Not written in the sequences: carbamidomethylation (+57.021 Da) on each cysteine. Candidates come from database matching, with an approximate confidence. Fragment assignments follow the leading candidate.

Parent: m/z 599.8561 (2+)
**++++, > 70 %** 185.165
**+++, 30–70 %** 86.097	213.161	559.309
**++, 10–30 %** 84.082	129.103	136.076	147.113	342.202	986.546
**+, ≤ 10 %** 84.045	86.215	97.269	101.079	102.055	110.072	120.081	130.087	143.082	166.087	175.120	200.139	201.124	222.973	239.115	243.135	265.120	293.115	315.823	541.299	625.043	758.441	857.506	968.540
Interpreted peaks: 147.113 = y_1, 559.309 = y_5, 758.441 = y_7, 857.506 = y_8, 986.546 = y_9, 213.161 = b_2, 342.202 = b_3, 129.103 = y_1-H2O, 130.087 = y_1-NH3, 541.299 = y_5-H2O, 968.540 = y_9-H2O, 185.165 = a_2, 200.139 = internal AK, 201.124 = internal VT, 243.135 = internal IE, 84.045 = immonium E-H2O, 84.082 = immonium K-NH3, 86.097 = immonium L/I, 102.055 = immonium E
Peptide candidates:
#1 VIEVAKPVTDK 99%
Modified residues: none | Molecular formula: C54H95N13O17 | Error: +0.6 ppm | Cleavages seen: 5 of 10 | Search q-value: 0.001 | Organism: Sordaria macrospora | Observed mass: 1197.698 Da | Residues the ladder does not order: V1-I2, A5-K6, P7-D10

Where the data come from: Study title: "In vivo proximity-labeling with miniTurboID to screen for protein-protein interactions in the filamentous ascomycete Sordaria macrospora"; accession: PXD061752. Biological source: Sordaria macrospora. Recorded for this sample: material: mycelium, biotin affinity-enriched proteins; medium: Biomalt maize medium. Enzymatic digestion was performed using trypsin. Acquisition was done on Q Exactive HF. The peak lists were processed by MaxQuant, which moves fragments of known charge to their 1+ m/z.